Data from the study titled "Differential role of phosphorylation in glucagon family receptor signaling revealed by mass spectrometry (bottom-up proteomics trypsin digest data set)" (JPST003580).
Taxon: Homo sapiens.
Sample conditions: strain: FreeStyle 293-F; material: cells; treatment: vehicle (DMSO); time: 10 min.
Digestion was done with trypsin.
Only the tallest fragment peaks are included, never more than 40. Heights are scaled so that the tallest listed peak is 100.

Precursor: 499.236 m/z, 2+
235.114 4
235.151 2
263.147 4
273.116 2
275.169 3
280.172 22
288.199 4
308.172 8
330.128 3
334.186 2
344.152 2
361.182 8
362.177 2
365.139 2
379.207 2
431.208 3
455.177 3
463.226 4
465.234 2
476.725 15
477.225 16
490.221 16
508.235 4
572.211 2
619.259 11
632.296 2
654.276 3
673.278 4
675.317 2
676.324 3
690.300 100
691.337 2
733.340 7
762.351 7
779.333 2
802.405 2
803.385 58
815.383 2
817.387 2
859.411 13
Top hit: (+57.02)-HIAEEADR
Posterior probability: 0.65
Competing matches: H(+57.02)IAEEADR (confidence 0.25)
The site of the modification is ambiguous.
Explained peaks for the first candidate:
- y6+, 690.300
- y7+, 803.385
- a2+, 280.172
- y4+, 490.221
- y5+, 619.259
- y3+, 361.182
- b2+, 308.172
- y6-NH3+, 673.278
- internal-AEE, 330.128
- b3+, 379.207
- y2-NH3+, 273.116
- y3-NH3+, 344.152